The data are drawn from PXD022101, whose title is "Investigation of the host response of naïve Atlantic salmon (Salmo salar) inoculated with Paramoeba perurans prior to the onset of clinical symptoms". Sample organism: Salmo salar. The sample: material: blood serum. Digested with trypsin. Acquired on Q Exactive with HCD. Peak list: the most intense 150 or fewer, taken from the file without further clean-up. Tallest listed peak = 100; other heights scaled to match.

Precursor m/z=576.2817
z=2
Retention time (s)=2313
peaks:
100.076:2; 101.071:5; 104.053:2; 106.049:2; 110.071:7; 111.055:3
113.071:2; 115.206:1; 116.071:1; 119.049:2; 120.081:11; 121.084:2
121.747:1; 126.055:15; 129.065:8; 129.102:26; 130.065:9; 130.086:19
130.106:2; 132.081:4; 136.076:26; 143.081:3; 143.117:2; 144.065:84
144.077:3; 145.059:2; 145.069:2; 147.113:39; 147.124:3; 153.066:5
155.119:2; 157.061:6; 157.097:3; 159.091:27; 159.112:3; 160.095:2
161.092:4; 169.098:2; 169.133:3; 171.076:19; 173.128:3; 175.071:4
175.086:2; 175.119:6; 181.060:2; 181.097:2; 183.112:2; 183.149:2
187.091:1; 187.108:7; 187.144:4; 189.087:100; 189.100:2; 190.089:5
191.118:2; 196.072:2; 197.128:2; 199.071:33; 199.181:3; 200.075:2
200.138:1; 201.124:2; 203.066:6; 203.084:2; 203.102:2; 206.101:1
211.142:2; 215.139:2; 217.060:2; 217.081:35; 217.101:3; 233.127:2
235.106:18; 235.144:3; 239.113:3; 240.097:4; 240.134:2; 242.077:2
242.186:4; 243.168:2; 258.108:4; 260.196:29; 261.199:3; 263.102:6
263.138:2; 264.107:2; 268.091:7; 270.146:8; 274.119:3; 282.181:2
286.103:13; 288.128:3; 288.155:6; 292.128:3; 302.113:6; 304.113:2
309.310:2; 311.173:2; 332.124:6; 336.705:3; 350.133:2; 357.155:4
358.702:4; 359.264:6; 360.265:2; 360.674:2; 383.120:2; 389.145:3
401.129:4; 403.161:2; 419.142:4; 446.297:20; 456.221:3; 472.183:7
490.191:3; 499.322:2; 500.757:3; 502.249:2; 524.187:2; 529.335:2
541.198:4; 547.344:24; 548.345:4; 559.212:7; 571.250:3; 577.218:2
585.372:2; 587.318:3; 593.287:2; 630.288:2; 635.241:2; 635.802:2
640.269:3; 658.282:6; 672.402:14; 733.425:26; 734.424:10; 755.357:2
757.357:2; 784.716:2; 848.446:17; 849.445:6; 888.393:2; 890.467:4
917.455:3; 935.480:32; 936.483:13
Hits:
* DTSDWTSVLK: 0.99
Mods: none | Theoretical neutral mass: 1150.5506 Da | Error: -1.5 ppm | Backbone bonds with an ion: 8 of 9 | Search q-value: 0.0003 | Protein: EGF-like domain-containing protein (LOC106606371, A0A1S3S0Q1) | Protein positions: 55-64 | Order not shown by the fragments: D1-T2
Assigned peaks: 189.087 is a_2; 147.113 is y_1; 217.081 is b_2; 199.071 is b_2-H2O; 935.480 is y_8; 260.196 is y_2; 159.091 is imm W; 129.102 is y_1-H2O; 733.425 is y_6; 547.344 is y_5; 446.297 is y_4; 130.086 is y_1-NH3; 848.446 is y_7; 286.103 is b_3-H2O; 936.483 is y_8 isotope; 734.424 is y_6 isotope; 270.146 is int TSV-H2O; 187.108 is int SV; 359.264 is y_3; 203.066 is int SD; 302.113 is int DW; 849.445 is y_7 isotope; 288.155 is int TSV; 190.089 is a_2 isotope; 548.345 is y_5 isotope; 242.186 is y_2-H2O; 401.129 is b_4-H2O; 175.071 is int SD-CO; 419.142 is b_4; 358.702 is y_6-NH3++; 274.119 is int DW-CO; 389.145 is int SDW; 490.191 is int TSDW; 159.112 is int SV-CO; 261.199 is y_2 isotope; 403.161 is int DWT; 360.265 is y_3 isotope; 169.098 is int SV-H2O; 200.075 is b_2-H2O isotope; 130.106 is y_1-H2O isotope; 160.095 is imm W isotope; 529.335 is y_5-H2O; 304.113 is b_3; 243.168 is y_2-NH3